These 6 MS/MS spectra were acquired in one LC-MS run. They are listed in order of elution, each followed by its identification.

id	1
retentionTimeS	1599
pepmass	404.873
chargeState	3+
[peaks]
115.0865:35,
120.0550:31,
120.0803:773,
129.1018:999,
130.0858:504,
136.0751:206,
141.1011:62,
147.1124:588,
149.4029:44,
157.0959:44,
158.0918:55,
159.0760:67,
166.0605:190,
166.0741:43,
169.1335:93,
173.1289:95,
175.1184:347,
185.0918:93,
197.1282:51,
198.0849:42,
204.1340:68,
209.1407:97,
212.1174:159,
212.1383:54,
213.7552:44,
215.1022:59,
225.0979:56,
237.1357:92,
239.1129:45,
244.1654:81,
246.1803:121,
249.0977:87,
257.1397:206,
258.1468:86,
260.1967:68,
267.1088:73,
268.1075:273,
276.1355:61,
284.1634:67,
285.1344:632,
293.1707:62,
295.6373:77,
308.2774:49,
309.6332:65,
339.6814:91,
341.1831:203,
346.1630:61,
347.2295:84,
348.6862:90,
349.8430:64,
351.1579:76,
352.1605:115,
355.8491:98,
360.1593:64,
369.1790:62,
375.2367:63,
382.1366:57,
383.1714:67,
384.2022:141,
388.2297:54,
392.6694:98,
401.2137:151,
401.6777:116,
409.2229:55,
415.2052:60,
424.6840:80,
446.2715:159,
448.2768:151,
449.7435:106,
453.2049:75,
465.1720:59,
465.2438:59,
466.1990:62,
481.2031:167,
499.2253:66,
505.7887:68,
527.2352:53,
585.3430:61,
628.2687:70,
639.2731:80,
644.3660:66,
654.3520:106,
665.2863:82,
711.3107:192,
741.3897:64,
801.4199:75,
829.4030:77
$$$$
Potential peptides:
- FHVDEHTTVK (0.99)
PTMs: none | Share of listed intensity explained: 48% | Backbone bonds with an ion: 9 of 9 | Protein match: Alpha-1-antitrypsin (LOC113909083, A0A6P9FKJ0) | Position in protein: 235-244 | Residues whose order the peaks leave open: none
Identified fragments: 120.0803 (imm. F) | 129.1018 (y1-H2O+) | 130.0858 (y1-NH3+) | 147.1124 (y1+) | 246.1803 (y2+) | 257.1397 (a2+) | 284.1634 (y5-H2O++) | 285.1344 (b2+) | 293.1707 (y5++) | 347.2295 (y3+) | 348.6862 (y6-H2O++) | 352.1605 (int(HVD)) | 355.8491 (y9+++) | 382.1366 (int(DEH)) | 383.1714 (b6++) | 384.2022 (b3+) | 415.2052 (y7++) | 424.6840 (b7-H2O++) | 448.2768 (y4+) | 481.2031 (int(HVDE)) | 499.2253 (b4+) | 628.2687 (b5+) | 829.4030 (y7+)

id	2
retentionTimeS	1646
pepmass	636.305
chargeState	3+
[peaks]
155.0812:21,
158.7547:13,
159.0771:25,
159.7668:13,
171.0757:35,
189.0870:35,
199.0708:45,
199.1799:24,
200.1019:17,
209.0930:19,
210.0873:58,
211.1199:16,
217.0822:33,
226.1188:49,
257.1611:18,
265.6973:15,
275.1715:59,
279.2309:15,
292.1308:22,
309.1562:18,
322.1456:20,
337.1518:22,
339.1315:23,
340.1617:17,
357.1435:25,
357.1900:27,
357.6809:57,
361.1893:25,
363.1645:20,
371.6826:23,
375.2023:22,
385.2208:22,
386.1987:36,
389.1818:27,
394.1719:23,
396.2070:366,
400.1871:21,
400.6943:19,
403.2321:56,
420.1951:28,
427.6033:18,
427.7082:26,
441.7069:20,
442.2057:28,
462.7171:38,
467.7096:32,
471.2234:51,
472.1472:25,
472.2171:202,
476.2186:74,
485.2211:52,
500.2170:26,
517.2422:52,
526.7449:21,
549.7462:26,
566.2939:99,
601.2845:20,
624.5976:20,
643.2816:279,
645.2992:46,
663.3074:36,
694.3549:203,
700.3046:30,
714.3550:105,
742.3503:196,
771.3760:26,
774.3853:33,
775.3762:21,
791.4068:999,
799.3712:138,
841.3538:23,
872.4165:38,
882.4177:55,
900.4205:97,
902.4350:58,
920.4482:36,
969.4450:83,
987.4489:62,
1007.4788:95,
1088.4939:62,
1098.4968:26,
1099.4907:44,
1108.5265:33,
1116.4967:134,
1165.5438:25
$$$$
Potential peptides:
- AREN(deam)GNVGTSEPGAYQGAK (0.95)
PTMs: deamidation on N4 | Share of listed intensity explained: 80% | Backbone bonds with an ion: 12 of 18 | Protein match: SPARC-like protein 1 (SPARCL1, A0A6J2DC08) | Position in protein: 392-410 | Residues whose order the peaks leave open: A1-E3, G5-N6, G13-A14, G17-K19
Identified fragments: 155.0812 (int(PG)) | 159.0771 (int(GT)) | 171.0757 (int(TS-H2O)) | 189.0870 (int(TS)) | 199.0708 (int(SE-H2O)) | 211.1199 (b2-NH3+) | 217.0822 (int(SE)) | 226.1188 (int(PGA)) | 257.1611 (y3-H2O+) | 275.1715 (y3+) | 292.1308 (int(YQ)) | 322.1456 (b6++) | 340.1617 (b3-NH3+) | 357.1900 (b3+) | 363.1645 (b7-NH3++) | 371.6826 (b7++) | 385.2208 (y4-H2O+) | 389.1818 (int(PGAY)) | 396.2070 (y8++) | 400.1871 (b8++) | 403.2321 (y4+) | 441.7069 (b9-H2O++) | 442.2057 (b9-NH3++) | 472.2171 (b4+) | 485.2211 (b10-H2O++) | 517.2422 (int(PGAYQ)) | 549.7462 (b11-H2O++) | 566.2939 (y5+) | 643.2816 (b6+) | 694.3549 (y7+) | 714.3550 (a7+) | 742.3503 (b7+) | 771.3760 (a8+) | 774.3853 (y8-NH3+) | 791.4068 (y8+) | 799.3712 (b8+) | 882.4177 (b9-H2O+) | 900.4205 (b9+) | 902.4350 (y9-H2O+) | 920.4482 (y9+) | 969.4450 (b10-H2O+) | 987.4489 (b10+) | 1007.4788 (y10+) | 1088.4939 (a11+) | 1098.4968 (b11-H2O+) | 1108.5265 (y11+) | 1116.4967 (b11+) | 1165.5438 (y12+)

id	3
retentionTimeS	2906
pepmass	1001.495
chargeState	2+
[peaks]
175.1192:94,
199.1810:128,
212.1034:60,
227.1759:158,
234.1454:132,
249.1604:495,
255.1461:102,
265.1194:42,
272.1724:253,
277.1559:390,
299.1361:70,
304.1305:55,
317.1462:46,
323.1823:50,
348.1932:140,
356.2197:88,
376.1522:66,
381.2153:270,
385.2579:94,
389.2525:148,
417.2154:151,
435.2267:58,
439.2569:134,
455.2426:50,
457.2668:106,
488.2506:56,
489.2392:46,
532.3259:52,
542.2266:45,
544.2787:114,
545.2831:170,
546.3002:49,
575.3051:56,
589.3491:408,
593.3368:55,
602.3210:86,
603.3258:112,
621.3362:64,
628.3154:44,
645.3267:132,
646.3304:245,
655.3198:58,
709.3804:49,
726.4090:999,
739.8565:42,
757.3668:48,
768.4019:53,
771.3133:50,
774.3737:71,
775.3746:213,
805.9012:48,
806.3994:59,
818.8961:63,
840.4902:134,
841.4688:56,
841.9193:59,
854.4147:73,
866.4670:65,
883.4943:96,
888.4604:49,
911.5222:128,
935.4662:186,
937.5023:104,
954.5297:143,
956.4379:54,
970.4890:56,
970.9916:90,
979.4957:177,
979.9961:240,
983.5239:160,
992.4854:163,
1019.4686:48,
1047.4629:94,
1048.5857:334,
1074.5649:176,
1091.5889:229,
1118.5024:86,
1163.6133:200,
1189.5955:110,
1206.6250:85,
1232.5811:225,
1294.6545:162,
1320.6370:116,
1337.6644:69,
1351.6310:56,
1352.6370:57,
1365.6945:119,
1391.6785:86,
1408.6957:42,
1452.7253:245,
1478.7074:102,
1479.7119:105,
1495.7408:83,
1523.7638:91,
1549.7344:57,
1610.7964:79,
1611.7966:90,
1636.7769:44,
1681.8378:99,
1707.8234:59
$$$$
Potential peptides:
- YLASASAMDHARHGFLPR isolated at M+2 (0.90)
PTMs: none | Share of listed intensity explained: 31% | Backbone bonds with an ion: 12 of 17 | Protein match: Myelin basic protein (LOC113912685, A0A6J2BJE3) | Position in protein: 148-165 | Residues whose order the peaks leave open: Y1-L2, A5-M8, D9-H10
Identified fragments: 175.1192 (y1+) | 249.1604 (a2+) | 255.1461 (y2-NH3+) | 272.1724 (y2+) | 277.1559 (b2+) | 317.1462 (int(ASAS)) | 348.1932 (b3+) | 385.2579 (y3+) | 417.2154 (b4-H2O+) | 435.2267 (b4+) | 455.2426 (int(HGFL)) | 488.2506 (b5-H2O+) | 532.3259 (y4+) | 589.3491 (y5+) | 603.3258 (y10++) | 709.3804 (y6-NH3+) | 726.4090 (y6+) | 1019.4686 (a10+) | 1047.4629 (b10+) | 1118.5024 (b11+)

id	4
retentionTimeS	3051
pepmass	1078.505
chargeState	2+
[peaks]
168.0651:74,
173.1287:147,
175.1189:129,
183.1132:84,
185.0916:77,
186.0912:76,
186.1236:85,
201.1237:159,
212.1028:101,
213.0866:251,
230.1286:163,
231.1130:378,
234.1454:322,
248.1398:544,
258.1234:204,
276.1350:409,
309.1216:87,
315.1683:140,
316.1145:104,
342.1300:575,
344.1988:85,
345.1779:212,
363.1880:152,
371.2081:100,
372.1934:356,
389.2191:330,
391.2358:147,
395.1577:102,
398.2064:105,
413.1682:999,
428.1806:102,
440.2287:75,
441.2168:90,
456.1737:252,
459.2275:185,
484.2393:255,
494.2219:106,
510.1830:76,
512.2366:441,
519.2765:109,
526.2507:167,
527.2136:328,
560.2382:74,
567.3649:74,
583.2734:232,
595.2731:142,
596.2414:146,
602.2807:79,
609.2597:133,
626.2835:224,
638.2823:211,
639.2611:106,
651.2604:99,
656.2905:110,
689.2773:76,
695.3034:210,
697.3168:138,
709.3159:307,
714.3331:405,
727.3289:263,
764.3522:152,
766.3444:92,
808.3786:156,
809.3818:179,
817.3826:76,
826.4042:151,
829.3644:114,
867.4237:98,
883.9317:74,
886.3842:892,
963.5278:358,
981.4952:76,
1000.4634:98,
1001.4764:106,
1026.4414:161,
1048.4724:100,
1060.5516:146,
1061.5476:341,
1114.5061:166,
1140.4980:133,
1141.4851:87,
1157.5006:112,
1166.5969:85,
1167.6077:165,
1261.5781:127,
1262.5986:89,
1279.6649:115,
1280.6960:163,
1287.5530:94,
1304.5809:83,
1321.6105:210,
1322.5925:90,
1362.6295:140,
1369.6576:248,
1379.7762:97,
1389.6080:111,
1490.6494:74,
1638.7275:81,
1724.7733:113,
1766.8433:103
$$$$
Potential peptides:
- QFLSSSTTFN(deam)RGDSTYESK (0.85)
- QFLSSSTTFNRGDSTYESK isolated at M+1 (0.05)
PTMs: deamidation on N10 | Share of listed intensity explained: 27% | Backbone bonds with an ion: 11 of 18 | Protein match: Fibrinogen alpha chain (FGA, A0A6J2DLB9) | Position in protein: 585-603 | Residues whose order the peaks leave open: Q1-F2, S4-T8, S14-T15, S18-K19
Identified fragments for the first candidate: 234.1454 (y2+) | 248.1398 (a2+) | 258.1234 (b2-H2O+) | 276.1350 (b2+) | 345.1779 (y3-H2O+) | 363.1880 (y3+) | 371.2081 (b3-H2O+) | 372.1934 (b3-NH3+) | 389.2191 (b3+) | 459.2275 (b4-NH3+) | 526.2507 (y4+) | 714.3331 (y6+) | 829.3644 (y7+) | 886.3842 (y8+) | 1114.5061 (b10+) | 1157.5006 (y10+) | 1287.5530 (y11-NH3+) | 1304.5809 (y11+)

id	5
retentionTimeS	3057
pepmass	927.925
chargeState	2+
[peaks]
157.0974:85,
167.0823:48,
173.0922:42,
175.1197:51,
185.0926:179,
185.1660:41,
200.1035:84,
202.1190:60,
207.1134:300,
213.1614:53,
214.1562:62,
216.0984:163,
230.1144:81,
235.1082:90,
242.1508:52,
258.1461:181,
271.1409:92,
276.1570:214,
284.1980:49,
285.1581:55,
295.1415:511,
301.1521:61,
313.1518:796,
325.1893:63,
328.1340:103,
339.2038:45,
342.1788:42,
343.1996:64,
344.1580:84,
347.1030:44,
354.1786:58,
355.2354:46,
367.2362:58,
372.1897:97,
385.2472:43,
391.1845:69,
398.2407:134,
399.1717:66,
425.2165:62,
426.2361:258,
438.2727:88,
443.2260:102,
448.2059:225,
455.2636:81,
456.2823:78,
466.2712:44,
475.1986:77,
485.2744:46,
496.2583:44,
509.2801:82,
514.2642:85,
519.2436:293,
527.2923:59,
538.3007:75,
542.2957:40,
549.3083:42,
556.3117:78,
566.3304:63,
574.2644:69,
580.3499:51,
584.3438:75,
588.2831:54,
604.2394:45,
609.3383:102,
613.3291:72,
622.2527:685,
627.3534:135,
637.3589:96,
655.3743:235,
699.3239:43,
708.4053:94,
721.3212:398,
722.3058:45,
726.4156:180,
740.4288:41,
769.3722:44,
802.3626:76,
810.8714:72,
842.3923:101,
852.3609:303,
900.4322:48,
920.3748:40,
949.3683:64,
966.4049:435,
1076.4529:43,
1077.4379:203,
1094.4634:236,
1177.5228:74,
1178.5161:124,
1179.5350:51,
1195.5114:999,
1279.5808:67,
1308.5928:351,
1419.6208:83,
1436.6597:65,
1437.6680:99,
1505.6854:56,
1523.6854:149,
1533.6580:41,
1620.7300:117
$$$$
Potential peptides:
- AYPSQITQNMVCAGDEK (0.99)
PTMs: none | Share of listed intensity explained: 67% | Backbone bonds with an ion: 14 of 16 | Protein match: Kallikrein-6 (KLK6, A0A6J2EVS8) | Position in protein: 173-189 | Residues whose order the peaks leave open: A1-Y2, E16-K17
Identified fragments: 157.0974 (int(PS-CO)) | 167.0823 (int(PS-H2O)) | 185.0926 (int(PS)) | 202.1190 (int(TQ-CO)) | 207.1134 (a2+) | 214.1562 (int(QI-CO)) | 216.0984 (int(SQ)) | 230.1144 (int(TQ)) | 235.1082 (b2+) | 242.1508 (int(QI)) | 258.1461 (y2-H2O+) | 276.1570 (y2+) | 295.1415 (int(PSQ-H2O)) | 313.1518 (int(PSQ)) | 325.1893 (int(QIT-H2O)) | 343.1996 (int(QIT)) | 344.1580 (int(TQN)) | 347.1030 (int(CAGD)) | 391.1845 (y3+) | 426.2361 (int(PSQI)) | 448.2059 (y4+) | 475.1986 (int(TQNM)) | 519.2436 (y5+) | 604.2394 (y6-H2O+) | 622.2527 (y6+) | 721.3212 (y7+) | 802.3626 (y15-NH3++) | 810.8714 (y15++) | 852.3609 (y8+) | 949.3683 (y9-NH3+) | 966.4049 (y9+) | 1076.4529 (y10-H2O+) | 1077.4379 (y10-NH3+) | 1094.4634 (y10+) | 1195.5114 (y11+) | 1308.5928 (y12+) | 1419.6208 (y13-NH3+) | 1436.6597 (y13+) | 1437.6680 (y13+ isotope) | 1505.6854 (y14-H2O+) | 1523.6854 (y14+) | 1620.7300 (y15+)

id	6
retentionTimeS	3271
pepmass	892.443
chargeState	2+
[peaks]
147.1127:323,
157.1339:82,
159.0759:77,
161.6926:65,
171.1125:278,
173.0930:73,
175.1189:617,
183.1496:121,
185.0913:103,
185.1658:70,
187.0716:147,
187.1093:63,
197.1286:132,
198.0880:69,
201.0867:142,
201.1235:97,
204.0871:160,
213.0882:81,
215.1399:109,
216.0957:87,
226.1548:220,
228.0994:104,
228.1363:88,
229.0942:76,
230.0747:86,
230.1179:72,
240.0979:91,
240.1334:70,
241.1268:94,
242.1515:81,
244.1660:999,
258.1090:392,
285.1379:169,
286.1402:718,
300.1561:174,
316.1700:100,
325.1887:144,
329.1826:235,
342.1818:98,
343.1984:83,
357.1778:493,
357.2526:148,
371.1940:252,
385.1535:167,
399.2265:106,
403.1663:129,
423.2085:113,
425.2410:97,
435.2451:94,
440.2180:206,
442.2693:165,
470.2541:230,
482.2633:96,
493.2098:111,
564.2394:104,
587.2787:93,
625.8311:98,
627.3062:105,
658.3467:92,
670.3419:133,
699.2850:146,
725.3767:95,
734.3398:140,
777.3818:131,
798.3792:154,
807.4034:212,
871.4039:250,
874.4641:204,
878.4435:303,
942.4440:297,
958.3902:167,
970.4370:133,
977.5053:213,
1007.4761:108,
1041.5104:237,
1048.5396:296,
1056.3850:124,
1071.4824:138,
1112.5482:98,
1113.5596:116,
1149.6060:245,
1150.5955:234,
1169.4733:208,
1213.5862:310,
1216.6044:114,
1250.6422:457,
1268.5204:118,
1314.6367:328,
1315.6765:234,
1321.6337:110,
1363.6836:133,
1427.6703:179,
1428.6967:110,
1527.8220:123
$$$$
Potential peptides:
- VADALTTAVAHM(ox)DDLPK (0.90)
PTMs: oxidation on M12 | Share of listed intensity explained: 52% | Backbone bonds with an ion: 13 of 16 | Protein match: Hemoglobin subunit alpha-1 (LOC113933387, A0A6J2EUE2) | Position in protein: 63-79 | Residues whose order the peaks leave open: V1-A2, M12-D14
Identified fragments: 147.1127 (y1+) | 171.1125 (b2+) | 226.1548 (y2-H2O+) | 242.1515 (int(AVA)) | 244.1660 (y2+) | 258.1090 (int(ADA)) | 286.1402 (b3+) | 300.1561 (int(DAL)) | 329.1826 (a4+) | 343.1984 (int(TAVA)) | 357.1778 (b4+) | 357.2526 (y3+) | 371.1940 (int(ADAL)) | 442.2693 (a5+) | 470.2541 (b5+) | 670.3419 (y6-CH4SO+) | 725.3767 (b8-H2O+) | 734.3398 (y6+) | 798.3792 (y15-H2O++) | 807.4034 (y15++) | 871.4039 (y7+) | 878.4435 (y8-CH4SO+) | 942.4440 (y8+) | 977.5053 (y9-CH4SO+) | 1041.5104 (y9+) | 1048.5396 (y10-CH4SO+) | 1112.5482 (y10+) | 1113.5596 (y10+ isotope) | 1213.5862 (y11+) | 1250.6422 (y12-CH4SO+) | 1314.6367 (y12+) | 1427.6703 (b14+)

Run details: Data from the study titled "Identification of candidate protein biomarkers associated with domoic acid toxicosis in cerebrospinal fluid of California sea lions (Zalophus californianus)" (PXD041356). The specimen is from Zalophus californianus. Proteomics of cerebrospinal fluid from stranded California sea lions to find candidate biomarkers of domoic acid toxicosis. Animals were grouped as acute toxicosis (n=8), chronic toxicosis (n=19) or no toxicosis (n=13), with 40 post-mortem CSF samples analysed label-free. Sample conditions: material: cerebrospinal fluid; setting: stranded animals in rehabilitation, collected post-mortem. The proteins underwent trypsin digestion. Which instrument? Orbitrap Fusion Lumos.